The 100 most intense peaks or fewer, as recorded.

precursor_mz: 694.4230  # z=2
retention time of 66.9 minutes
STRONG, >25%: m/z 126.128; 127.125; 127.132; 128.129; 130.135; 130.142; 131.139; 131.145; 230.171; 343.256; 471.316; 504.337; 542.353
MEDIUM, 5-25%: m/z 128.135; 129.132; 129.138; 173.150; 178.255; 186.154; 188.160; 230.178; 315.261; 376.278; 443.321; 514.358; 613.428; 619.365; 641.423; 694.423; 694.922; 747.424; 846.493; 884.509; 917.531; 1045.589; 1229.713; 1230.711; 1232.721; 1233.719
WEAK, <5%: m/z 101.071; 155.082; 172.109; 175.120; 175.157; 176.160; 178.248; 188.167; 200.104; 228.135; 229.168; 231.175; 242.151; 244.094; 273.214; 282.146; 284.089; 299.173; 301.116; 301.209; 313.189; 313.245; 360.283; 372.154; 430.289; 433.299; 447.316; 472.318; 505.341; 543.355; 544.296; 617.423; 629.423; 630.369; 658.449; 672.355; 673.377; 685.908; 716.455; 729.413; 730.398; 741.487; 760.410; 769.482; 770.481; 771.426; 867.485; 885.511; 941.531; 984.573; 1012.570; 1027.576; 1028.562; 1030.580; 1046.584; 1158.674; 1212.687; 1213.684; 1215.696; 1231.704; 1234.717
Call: [TMT6plex]-IQAVQDGAK[TMT6plex]
Conf.: 0.99
Runners-up: none in contention
PTMs: a TMT 6/10/11-plex tag on the N-terminus and a TMT 6/10/11-plex tag on K9
Chemical formula: C55[13C]8H108N14[15N]2O18
Calculated mass: 1386.8237 Da
Share of listed intensity explained: 87%
Bond coverage: 8 of 8
Observed mass: 1386.831 Da
Specificity: one end was not made by the enzyme
What each peak is: imm Q (101.071); tag reporter (126.128); tag reporter (127.125); tag reporter (127.132); tag reporter (128.129); tag reporter (128.135); tag reporter (129.132); tag reporter (129.138); tag reporter (130.135); tag reporter (130.142); tag reporter (131.139); tag reporter (131.145); int QA-CO (172.109); int QA (200.104); int VQ (228.135); intact tag (230.171); intact tag 13C (231.175); int QD (244.094); int QAV (299.173); int QDG (301.116); a(1) (315.261); b(1) (343.256); int QDGA (372.154); y(1) (376.278); y(2)-NH3 (430.289); a(2) (443.321); y(2) (447.316); b(2) (471.316); b(2) 13C (472.318); y(3) (504.337); y(3) 13C (505.341); a(3) (514.358); b(3) (542.353); b(3) 13C (543.355); a(4) (613.428); y(4) (619.365); b(4) (641.423); prec-NH3^2 (685.908); prec^2 (694.423); prec^2 13C (694.922); y(5)-H2O (729.413); y(5)-NH3 (730.398); a(5) (741.487); y(5) (747.424); b(5) (769.482); b(5) 13C (770.481); y(6) (846.493); b(6)-NH3 (867.485); b(6) (884.509); b(6) 13C (885.511); y(7) (917.531); b(7) (941.531); a(8) (984.573); b(8) (1012.570); y(8)-H2O (1027.576); y(8)-NH3 (1028.562); y(8) (1045.589); y(8) 13C (1046.584)

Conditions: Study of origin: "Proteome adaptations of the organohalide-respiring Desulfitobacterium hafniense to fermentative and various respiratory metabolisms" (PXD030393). The sample originates from Desulfitobacterium hafniense DCB-2. Sample details: strain: DCB-2; material: cells; extract: OFF-Gel peptide fraction; fraction: 07. The proteins underwent trypsin digestion. MS/MS on Orbitrap Fusion Lumos, fragmentation by HCD.